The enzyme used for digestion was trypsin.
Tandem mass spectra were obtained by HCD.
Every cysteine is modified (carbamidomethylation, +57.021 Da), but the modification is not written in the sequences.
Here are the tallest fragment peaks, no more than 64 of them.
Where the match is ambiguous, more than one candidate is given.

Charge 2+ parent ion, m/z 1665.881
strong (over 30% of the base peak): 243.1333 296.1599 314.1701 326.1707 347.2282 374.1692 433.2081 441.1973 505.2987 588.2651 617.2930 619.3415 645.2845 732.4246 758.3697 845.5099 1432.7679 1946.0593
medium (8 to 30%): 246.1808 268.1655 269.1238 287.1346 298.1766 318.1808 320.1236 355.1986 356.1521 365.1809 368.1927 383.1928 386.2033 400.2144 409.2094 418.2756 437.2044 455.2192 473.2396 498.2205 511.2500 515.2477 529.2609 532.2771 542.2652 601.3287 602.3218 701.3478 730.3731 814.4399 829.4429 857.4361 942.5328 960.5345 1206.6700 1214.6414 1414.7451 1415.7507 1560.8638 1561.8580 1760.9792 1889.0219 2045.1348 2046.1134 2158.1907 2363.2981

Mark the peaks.
y2 +VK	246.1808
y3 +T	347.2282
y5 +SA	505.2987
y6 +N	619.3415
y7 +I	732.4246
y8 +I	845.5099
y9 +D	960.5345
y11 +FV	1206.6700
y13 +PE	1432.7679
y14 +K	1560.8638
y16 +SL	1760.9792
y18 +GA	1889.0219
y19 +G	1946.0593
y20 +V	2045.1348
y21 +L	2158.1907
b2 +EL	243.1333
b3 +A	314.1701
b5 +SQ	529.2609
y6-H2O	601.3287
y9-H2O	942.5328
y13-H2O	1414.7451
y13-NH3	1415.7507
b3-H2O	296.1599
b4-H2O	383.1928
b5-H2O	511.2500
int(ASQ-H2O)	269.1238
int(ASQ)	287.1346
int(GFL)	318.1808
int(DGF)	320.1236
int(PDI)	326.1707
int(KPE)	355.1986
int(PEF)	374.1692
int(INSA)	386.2033
int(IDGF)	433.2081
int(PDID)	441.1973
int(PEFV)	473.2396
int(PDIDG)	498.2205
int(PEFVD)	588.2651
int(PDIDGF)	645.2845
int(PEFVDI)	701.3478
y14 iso1	1561.8580

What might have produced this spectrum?
ELASQPDIDGFLVGGASLKPEFVDIINSATVK, probability 99%